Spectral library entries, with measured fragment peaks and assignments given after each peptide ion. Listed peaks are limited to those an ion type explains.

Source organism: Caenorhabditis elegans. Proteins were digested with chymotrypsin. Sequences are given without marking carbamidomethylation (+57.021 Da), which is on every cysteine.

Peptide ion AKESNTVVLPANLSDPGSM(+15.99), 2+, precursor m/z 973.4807
155.082 5 internal PG
166.054 9 y_1
189.087 4 y_2-64
200.141 6 b_2
235.076 7 y_2-18
242.114 13 internal PGS
253.086 22 y_2
283.141 8 internal PAN
292.097 7 y_3-18
310.107 6 y_3
343.163 11 y_4-64
389.151 12 y_4-18
396.225 8 internal LPAN
402.199 5 internal SNTV
407.161 100 y_4
483.257 5 internal PANLS
513.229 9 b_5-17
522.188 10 y_5
598.284 14 internal PANLSD
712.369 7 b_7-18
730.373 6 b_7
829.446 8 b_8
942.524 9 b_9
1522.779 23 b_15-17
Est. probability: 0.99

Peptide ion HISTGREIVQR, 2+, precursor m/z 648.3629
175.118 38 y_1
223.155 92 a_2
251.150 47 b_2
303.177 7 y_2
338.182 22 b_3
402.244 6 y_3
515.330 12 y_4
639.358 29 precursor-18^2
644.373 8 y_5
781.396 7 b_7
840.467 6 y_7-17
941.513 11 y_8-17
1028.545 100 y_9-17
1045.573 28 y_9
1093.608 14 a_10
1121.603 23 b_10
1141.630 28 y_10-17
1158.663 7 y_10
Est. probability: 0.99

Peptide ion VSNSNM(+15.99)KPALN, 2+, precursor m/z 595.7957
133.061 100 y_1
159.113 44 a_2
169.097 35 b_2-18
187.108 37 b_2
229.118 19 y_2-17
246.145 50 y_2
282.182 25 internal PAL
283.141 13 b_3-18
349.118 15 internal SNM(+15.99)
397.208 12 y_4-17
410.277 24 internal KPAL
414.235 75 y_4
494.227 21 y_9-17^2
542.330 33 y_5
777.355 12 b_7
803.410 18 y_7
873.418 12 y_8-17
890.446 26 y_8
987.451 12 y_9-17
1027.513 13 y_10-64
Est. probability: 0.99

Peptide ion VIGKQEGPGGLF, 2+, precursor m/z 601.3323
120.081 27 imm. F
143.118 5 internal IG-28
155.082 3 internal GP
166.087 35 y_1
171.113 5 internal IG
185.165 100 a_2
186.124 9 internal GK
212.103 7 internal GPG
213.160 21 b_2
228.135 3 internal GGL
258.109 4 internal QE
269.125 4 internal GPGG
270.182 3 b_3
279.171 10 y_2
325.188 8 internal PGGL
443.226 6 internal GKQE
490.268 15 y_5
508.328 3 b_5-18
526.337 5 b_5
547.289 19 y_6
655.379 5 b_6
676.327 5 y_7
712.402 6 b_7
786.381 3 y_8-18
804.393 3 y_8
866.478 4 b_9
905.485 7 b_10-18
923.497 22 b_10
932.486 3 y_9
971.496 5 y_10-18
989.507 49 y_10
1008.587 5 a_11
1036.580 4 b_11
1102.591 5 y_11
Est. probability: 0.99

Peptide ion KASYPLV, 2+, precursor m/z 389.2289
86.096 32 imm. L/I
118.086 32 y_1
136.076 9 imm. Y
172.145 4 a_2
200.140 8 b_2
231.171 6 y_2
287.172 5 b_3
330.145 6 internal SYP-18
348.156 5 internal SYP
422.240 25 a_4
432.225 16 b_4-18
450.235 100 b_4
519.293 13 a_5
529.278 5 b_5-18
547.289 7 b_5
Est. probability: 0.98